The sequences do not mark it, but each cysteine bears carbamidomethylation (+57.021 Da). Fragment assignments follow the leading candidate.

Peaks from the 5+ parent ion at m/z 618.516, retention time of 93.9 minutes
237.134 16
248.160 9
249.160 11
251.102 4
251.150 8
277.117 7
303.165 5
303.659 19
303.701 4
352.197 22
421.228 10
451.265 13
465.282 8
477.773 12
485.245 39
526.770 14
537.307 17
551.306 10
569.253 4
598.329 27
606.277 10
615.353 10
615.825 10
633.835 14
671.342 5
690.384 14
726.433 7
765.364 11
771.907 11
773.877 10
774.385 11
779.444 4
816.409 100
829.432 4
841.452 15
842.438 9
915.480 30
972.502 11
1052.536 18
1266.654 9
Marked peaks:
248.160: y2
606.277: y5
816.409: y7
915.480: y8
1052.536: y9
526.770: y9++
1266.654: y11
633.835: y11++
690.384: y12++
771.907: y13++
829.432: y14++
485.245: b4
598.329: b5
726.433: b6
841.452: b7
421.228: b7++
477.773: b8++
551.306: b9++
615.825: b10++
773.877: b13++
765.364: b13-NH3++
237.134: int(HV)
251.150: int(IH)
277.117: int(FE)
352.197: int(TIH)
451.265: int(TIHV)
465.282: int(ITIH)
569.253: int(PLNDE)
774.385: b13++ iso1
Shortlist:
* RVNDLKDIFENSDYITIHVPLNDETK [0.99]
Monoisotopic mass: 3087.5513 Da; Explained intensity: 83%; Cleavages seen: 16 of 25; Protein match: D-3-phosphoglycerate dehydrogenase (IGS65_000500, A0AAX1K2S6); Species: Streptococcus mutans; Observed mass: 3087.544 Da; Order not shown by the fragments: R1-D4, N11-S12, T16-I17, P20-L21, N22-E24, T25-K26

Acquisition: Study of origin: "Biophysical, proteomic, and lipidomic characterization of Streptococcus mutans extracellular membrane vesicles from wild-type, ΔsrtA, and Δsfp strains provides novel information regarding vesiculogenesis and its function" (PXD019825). The sample derives from Streptococcus mutans serotype C. Sample conditions: material: cytoplasmic membrane; medium: Terleckyj defined medium; genotype: wild type. The proteins were cleaved with trypsin. The mass spectrometer was Q Exactive HF.